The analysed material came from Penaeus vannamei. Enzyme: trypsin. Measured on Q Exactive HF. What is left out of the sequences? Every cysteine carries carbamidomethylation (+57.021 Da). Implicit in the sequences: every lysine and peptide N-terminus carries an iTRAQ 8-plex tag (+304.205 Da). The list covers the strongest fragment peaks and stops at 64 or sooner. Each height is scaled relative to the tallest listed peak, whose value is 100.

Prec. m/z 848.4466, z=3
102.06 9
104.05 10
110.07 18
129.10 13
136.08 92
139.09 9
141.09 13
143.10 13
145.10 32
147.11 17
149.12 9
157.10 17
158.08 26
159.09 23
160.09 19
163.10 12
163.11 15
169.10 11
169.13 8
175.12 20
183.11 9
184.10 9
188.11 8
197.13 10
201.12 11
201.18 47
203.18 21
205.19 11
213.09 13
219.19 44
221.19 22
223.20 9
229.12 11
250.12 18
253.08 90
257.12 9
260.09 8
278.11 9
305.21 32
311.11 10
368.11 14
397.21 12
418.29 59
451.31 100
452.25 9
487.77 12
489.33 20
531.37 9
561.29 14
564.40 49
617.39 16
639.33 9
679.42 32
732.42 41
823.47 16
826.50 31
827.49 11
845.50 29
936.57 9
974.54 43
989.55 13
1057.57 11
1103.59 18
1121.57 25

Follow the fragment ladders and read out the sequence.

Neutral precursor mass: 2542.318 Da, from m/z 848.4466 at charge 3+.

y ions read from the C-terminal end; the starting point is water plus a proton (19.018):
y1 451.31: +432.29 = K(+304.21)
y2 564.40: +113.09 = L/I
y3 679.42: +115.02 = D
y4 826.50: +147.08 = F
y5 989.55: +163.05 = Y
y6 1103.59: +114.04 = N
From the final y ion to the whole peptide (MH+): 1439.74 = a gap of unknown composition

b series from the N-terminal end, starting value H+ (1.007):
b1 418.29: +417.28 = L/I with the terminal +304.21
b2 489.33: +71.04 = A
b3 617.39: +128.06 = Q
b4 732.42: +115.03 = D
b5 845.50: +113.08 = L/I
b6 974.54: +129.04 = E
b7 1121.57: +147.03 = M(+15.99)

From b 1121.57, y 1103.59 and the neutral mass: 319.17 = a gap consistent with R + Y

What the steps support is LAQDLEM(+15.99)[gap 319.17]NYFDLK; they leave the rest open. L = Leu or Ile.

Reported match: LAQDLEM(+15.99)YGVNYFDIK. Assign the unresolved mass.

Gap 319.17 -> YGV (319.153)
Whole peptide: calculated 2542.324 Da, measured 2542.318.

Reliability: firm
Annotated peaks:
451.31	y1
136.08	Imm-Y
418.29	b1
564.40	y2
974.54	b6
732.42	b4
679.42	y3
826.50	y4
845.50	b5
1121.57	b7
489.33	b2
1103.59	y6
157.10	GV internal
617.39	b3
129.10	GV-CO internal
989.55	y5
229.12	DL internal
827.49	b5-H2O
1057.57	b7-CH4SO
201.12	DL-CO internal
311.11	M(+15.99)Y internal
104.05	Imm-M
102.06	Imm-E